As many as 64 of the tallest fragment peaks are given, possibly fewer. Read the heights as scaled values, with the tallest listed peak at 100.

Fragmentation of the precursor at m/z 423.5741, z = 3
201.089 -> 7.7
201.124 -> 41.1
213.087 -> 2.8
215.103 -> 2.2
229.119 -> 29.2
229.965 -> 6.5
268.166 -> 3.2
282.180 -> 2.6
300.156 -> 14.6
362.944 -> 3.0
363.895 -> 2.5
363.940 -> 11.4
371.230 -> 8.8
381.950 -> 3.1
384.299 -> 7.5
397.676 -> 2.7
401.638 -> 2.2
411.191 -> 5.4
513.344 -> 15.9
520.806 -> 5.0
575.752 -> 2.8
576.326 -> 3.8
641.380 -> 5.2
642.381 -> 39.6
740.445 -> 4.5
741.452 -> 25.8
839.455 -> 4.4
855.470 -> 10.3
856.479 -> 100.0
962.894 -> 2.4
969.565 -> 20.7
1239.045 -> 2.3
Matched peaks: 856.479 y7; 201.124 a2; 642.381 y5; 229.119 b2; 741.452 y6; 969.565 y8; 513.344 y4; 300.156 b3; 371.230 y6++; 201.089 internal EA; 384.299 y3; 520.806 y9++; 839.455 y7-NH3; 576.326 y10-H2O++; 215.103 internal DV
What it could be: {"VEAIDVEEAK[+4.0251]R[+6.0201]": "99%"}
Formula: C47[13C]6H87[2H]4N15O20 | Theoretical neutral mass: 1267.7017 Da | Mass error: -1.0 ppm | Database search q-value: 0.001 | From protein: DNA replication licensing factor MCM4 (MCM4, P33991) | Neutral mass: 1267.700 Da | Residues the ladder does not order: V1-E2, A9-R11

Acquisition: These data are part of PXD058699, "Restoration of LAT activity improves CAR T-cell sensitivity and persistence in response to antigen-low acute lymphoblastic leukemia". Material from Homo sapiens was analysed. Enzyme used for proteolysis: trypsin. Source instrument: Q Exactive HF-X. Processing: isotope clusters collapsed and converted to charge 1; other peaks left as measured.